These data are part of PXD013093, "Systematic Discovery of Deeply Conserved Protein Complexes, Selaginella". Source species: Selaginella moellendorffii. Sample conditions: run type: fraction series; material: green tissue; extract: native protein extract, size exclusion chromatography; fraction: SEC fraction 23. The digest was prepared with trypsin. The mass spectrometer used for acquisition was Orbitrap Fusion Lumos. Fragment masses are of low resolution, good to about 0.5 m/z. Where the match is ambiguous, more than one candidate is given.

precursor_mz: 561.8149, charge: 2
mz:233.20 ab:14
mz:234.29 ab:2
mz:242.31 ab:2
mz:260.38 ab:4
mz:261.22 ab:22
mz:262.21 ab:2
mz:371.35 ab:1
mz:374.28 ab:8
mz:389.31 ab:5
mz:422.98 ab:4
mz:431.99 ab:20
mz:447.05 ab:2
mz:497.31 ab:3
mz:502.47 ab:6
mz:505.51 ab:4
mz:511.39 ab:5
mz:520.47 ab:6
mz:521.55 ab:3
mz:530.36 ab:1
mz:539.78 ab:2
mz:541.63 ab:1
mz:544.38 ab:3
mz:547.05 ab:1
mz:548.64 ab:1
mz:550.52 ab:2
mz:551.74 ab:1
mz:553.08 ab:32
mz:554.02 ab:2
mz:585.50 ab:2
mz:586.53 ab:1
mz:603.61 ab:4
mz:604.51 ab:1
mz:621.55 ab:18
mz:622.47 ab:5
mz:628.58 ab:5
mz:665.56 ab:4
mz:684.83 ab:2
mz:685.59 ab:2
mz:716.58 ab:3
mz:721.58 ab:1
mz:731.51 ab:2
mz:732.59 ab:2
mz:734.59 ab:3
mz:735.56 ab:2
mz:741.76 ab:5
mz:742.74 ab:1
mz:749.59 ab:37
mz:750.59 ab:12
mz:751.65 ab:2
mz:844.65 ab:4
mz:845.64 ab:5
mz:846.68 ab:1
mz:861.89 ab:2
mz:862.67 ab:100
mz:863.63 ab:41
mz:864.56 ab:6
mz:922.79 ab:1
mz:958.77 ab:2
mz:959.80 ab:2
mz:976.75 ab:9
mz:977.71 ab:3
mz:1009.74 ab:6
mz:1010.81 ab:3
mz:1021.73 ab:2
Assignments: 260.38 = y2 +IK, 389.31 = y3 +E, 520.47 = y4 +M, 621.55 = y5 +T, 749.59 = y6 +Q, 862.67 = y7 +I, 431.99 = y7++, 1009.74 = y8 +F, 505.51 = y8++, 374.28 = b3 +LFI, 603.61 = b5 +QT, 734.59 = b6 +M, 976.75 = b8 +EI, 731.51 = y6-H2O, 732.59 = y6-NH3, 844.65 = y7-H2O, 716.58 = b6-H2O, 233.20 = a2, 553.08 = precursor-H2O++, 521.55 = y4 isotope, 622.47 = y5 isotope, 735.56 = b6 isotope, 750.59 = y6 isotope, 977.71 = b8 isotope, 1010.81 = y8 isotope
Sequence: LFIQTMEIK, 99%
Modifications: none | Bond coverage: 8 of 8